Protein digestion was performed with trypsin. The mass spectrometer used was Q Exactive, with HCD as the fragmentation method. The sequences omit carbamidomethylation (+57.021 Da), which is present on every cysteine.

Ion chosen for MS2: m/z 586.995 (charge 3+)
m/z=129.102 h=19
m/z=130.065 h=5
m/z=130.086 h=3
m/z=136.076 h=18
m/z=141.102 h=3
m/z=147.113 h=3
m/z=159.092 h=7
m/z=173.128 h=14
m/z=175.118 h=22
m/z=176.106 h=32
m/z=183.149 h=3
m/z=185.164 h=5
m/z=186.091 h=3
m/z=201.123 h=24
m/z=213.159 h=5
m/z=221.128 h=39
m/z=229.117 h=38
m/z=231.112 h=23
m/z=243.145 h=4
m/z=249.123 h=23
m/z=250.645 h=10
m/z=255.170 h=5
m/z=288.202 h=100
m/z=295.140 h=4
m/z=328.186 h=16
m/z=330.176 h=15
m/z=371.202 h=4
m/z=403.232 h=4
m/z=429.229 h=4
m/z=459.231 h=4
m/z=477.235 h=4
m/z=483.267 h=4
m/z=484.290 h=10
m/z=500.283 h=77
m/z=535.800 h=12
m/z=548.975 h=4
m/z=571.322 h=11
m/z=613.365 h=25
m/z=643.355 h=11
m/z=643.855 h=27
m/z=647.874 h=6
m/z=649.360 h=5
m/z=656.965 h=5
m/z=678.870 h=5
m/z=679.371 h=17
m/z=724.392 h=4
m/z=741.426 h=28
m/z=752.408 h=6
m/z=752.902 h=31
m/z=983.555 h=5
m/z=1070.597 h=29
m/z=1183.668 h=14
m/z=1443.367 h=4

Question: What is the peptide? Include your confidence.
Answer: FTVEVLSK(+114.04)QLPDLR
Match confidence: 0.99

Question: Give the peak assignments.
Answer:
288.202,y2
500.283,y4
221.128,a2
229.117,internal-VE
1070.597,y8
741.426,y6
613.365,y5
201.123,internal-TV
249.123,b2
231.112,b2-18
175.118,y1
328.186,internal-VEV
330.176,b3-18
173.128,internal-TV-28
1183.668,y9
535.800,y8(2+)
571.322,internal-LSK(+114.04)Q
250.645,y4(2+)
484.290,internal-K(+114.04)QL
983.555,y7
185.164,internal-VL-28
213.159,internal-VL
678.870,b11(2+)
371.202,internal-K(+114.04)Q
477.235,b4
724.392,y6-17
403.232,y3

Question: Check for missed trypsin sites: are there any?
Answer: No missed sites.

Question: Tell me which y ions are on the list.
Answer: y1, y2, y3, y4, y5, y6, y7, y8 and y9.